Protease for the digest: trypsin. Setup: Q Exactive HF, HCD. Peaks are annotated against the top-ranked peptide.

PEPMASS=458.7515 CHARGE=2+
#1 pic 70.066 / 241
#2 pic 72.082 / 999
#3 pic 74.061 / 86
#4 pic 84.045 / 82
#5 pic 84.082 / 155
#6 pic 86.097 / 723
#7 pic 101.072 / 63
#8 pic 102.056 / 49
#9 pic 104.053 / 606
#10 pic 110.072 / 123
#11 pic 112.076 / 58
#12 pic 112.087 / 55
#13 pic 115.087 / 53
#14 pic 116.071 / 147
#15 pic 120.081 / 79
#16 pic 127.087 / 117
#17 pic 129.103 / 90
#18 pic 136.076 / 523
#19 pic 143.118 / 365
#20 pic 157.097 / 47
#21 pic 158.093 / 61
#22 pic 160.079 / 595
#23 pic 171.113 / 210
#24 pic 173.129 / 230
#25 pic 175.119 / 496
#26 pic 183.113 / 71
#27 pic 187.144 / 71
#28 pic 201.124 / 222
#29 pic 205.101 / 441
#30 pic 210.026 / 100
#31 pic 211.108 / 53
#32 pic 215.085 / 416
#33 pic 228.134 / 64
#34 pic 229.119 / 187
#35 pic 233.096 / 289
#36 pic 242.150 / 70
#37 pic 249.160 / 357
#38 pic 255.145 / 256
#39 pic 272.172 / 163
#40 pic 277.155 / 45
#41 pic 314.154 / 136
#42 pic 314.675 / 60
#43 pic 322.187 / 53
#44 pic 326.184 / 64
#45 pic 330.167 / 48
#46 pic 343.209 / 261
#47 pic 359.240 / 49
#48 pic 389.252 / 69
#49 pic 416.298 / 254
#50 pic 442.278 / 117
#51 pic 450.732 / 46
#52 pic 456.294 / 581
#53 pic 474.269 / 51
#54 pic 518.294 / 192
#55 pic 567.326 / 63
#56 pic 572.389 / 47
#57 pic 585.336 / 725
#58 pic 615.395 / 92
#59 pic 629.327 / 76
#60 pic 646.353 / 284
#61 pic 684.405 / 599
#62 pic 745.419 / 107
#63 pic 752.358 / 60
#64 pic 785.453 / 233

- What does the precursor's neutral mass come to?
  From (m/z − 1.00728) × 2 we get 915.488 Da.

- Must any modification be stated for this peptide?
  No, nothing to report.

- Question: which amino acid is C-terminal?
  Arginine (R)

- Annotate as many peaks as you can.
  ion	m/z
y(1) +R	175.119
y(2) +P	272.172
y(3) +A	343.209
y(4) +I	456.294
y(5) +E	585.336
y(6) +V	684.405
y(7) +T	785.453
b(2) +MT	233.096
y(1)-NH3	158.093
y(2)-NH3	255.145
y(3)-NH3	326.184
y(5)-H2O	567.326
b(2)-H2O	215.085
b(3)-H2O	314.154
a(2)	205.101
int. TV-CO	173.129
int. TV-H2O	183.113
int. TV	201.124
int. VE-H2O	211.108
int. VE	229.119
int. TVE	330.167
imm P	70.066
imm V	72.082
imm T	74.061
imm E-H2O	84.045
imm L/I	86.097
imm E	102.056
imm M	104.053
imm R-NH3	112.087

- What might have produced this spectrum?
  - MTVEIAPR, firm

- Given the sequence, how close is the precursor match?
  The error is +4.0 ppm, given a calculated m/z of 458.7497.